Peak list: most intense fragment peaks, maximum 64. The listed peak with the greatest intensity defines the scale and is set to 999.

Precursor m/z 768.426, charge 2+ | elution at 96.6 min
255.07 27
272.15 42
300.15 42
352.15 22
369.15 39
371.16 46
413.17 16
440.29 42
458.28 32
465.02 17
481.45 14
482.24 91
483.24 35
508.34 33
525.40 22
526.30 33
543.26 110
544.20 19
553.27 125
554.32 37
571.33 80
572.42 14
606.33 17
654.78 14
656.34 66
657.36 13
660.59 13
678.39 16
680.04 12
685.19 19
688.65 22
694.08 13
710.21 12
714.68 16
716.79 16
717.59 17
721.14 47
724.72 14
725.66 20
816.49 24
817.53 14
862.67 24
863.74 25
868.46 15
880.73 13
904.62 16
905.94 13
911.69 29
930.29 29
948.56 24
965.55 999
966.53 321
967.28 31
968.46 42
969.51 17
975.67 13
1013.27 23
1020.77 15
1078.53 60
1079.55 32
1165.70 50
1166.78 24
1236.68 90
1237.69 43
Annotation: 272.15 is a2, 300.15 is b2, 371.16 is b3, 440.29 is b4-H2O, 458.28 is b4, 526.30 is y4-NH3, 543.26 is y4, 544.20 is y4 13C, 553.27 is b5-H2O, 571.33 is b5, 572.42 is b5 13C, 656.34 is y5, 657.36 is y5 13C, 862.67 is b8-H2O, 948.56 is y8-NH3, 965.55 is y8, 966.53 is y8 13C, 1078.53 is y9, 1079.55 is y9 13C, 1165.70 is y10, 1166.78 is y10 13C, 1236.68 is y11, 1237.69 is y11 13C
Candidates:
1. WLASIPLVIHQQM, 0.99
Modifications: none
Share of listed intensity explained: 71%
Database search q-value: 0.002
Protein match: Uncharacterized protein (mhp493, Q600G2)
Location: 1227-1239
Cleavage: one end was not made by the enzyme

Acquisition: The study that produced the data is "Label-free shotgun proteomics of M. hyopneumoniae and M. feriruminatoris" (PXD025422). The study's record names Mesomycoplasma hyopneumoniae 232 and Mycoplasma feriruminatoris. Sample details: strain: 232; material: cells; medium: Hayflick medium without glucose with 0.5% sodium pyruvate; time: 48 h growth. Cleavage enzyme: trypsin. Acquisition details: instrument LTQ Orbitrap Velos, fragmentation CID. Low-resolution MS/MS; allow 0.5 m/z on fragment masses.